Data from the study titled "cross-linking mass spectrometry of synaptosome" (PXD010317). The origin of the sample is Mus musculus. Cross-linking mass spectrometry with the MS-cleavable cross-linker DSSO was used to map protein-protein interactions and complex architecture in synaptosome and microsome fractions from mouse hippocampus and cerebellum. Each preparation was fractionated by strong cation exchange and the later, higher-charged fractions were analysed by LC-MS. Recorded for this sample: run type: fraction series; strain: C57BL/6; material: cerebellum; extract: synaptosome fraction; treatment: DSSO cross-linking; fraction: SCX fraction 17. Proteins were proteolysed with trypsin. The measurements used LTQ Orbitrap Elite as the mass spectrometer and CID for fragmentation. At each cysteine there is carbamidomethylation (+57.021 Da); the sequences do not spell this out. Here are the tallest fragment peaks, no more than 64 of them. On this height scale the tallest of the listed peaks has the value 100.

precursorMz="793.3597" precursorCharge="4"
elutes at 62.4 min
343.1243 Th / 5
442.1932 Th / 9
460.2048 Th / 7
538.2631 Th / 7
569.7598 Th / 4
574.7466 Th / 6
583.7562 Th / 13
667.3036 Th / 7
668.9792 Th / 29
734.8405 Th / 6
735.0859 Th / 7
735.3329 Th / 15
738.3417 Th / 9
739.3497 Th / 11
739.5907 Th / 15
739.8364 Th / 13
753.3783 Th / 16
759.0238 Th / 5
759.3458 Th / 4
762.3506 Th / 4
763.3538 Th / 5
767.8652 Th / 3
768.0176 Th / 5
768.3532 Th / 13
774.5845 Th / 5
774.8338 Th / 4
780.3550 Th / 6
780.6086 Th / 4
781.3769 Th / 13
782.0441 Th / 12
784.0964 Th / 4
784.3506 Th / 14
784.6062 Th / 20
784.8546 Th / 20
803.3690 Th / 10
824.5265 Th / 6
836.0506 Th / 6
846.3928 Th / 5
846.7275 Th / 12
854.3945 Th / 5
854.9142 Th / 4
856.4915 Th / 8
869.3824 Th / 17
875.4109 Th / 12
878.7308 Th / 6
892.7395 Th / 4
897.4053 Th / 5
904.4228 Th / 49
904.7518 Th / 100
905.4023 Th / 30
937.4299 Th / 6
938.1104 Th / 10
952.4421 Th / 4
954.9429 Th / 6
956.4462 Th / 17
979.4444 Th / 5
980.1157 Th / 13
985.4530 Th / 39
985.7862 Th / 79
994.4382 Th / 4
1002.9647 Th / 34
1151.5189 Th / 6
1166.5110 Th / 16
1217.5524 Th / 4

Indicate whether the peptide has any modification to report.
None.

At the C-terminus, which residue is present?
R = arginine.

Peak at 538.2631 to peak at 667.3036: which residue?
The observed gap, 129.0405, agrees with the residue mass of glutamate (E), 129.0426.

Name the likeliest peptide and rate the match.
SESGVSSDRNFPNSTNSPRNPAMAEYEAR
Estimated confidence: 0.99
Runners-up: n/a

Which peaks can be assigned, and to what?
y4 at 538.2631 | y5 at 667.3036 | y6 at 738.3417 | y7 at 869.3824 | y10 at 1151.5189 | y14(2+) at 803.3690 | y16(2+) at 897.4053 | y18(2+) at 1002.9647 | y18(3+) at 668.9792 | y22(3+) at 846.3928 | y23(3+) at 875.4109 | y24(3+) at 904.4228 | y25(3+) at 937.4299 | y26(3+) at 956.4462 | y27(3+) at 985.4530 | b5 at 460.2048 | b9 at 905.4023 | b11 at 1166.5110 | b11(2+) at 583.7562 | b22(3+) at 768.0176 | y18-NH3(2+) at 994.4382 | b4-H2O at 343.1243 | b5-H2O at 442.1932 | b11-H2O(2+) at 574.7466 | b15-NH3(2+) at 774.8338 | y22(3+) isotope at 846.7275 | y24(3+) isotope at 904.7518 | y27(3+) isotope at 985.7862

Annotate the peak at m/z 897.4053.
m/z: 897.4053 | Ion: y16(2+) | Description: the last 16 residues (STNSPRNPAMAEYEAR), charge 2+

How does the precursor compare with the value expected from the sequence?
Calculation gives m/z 793.3603, hence an error of -0.7 ppm.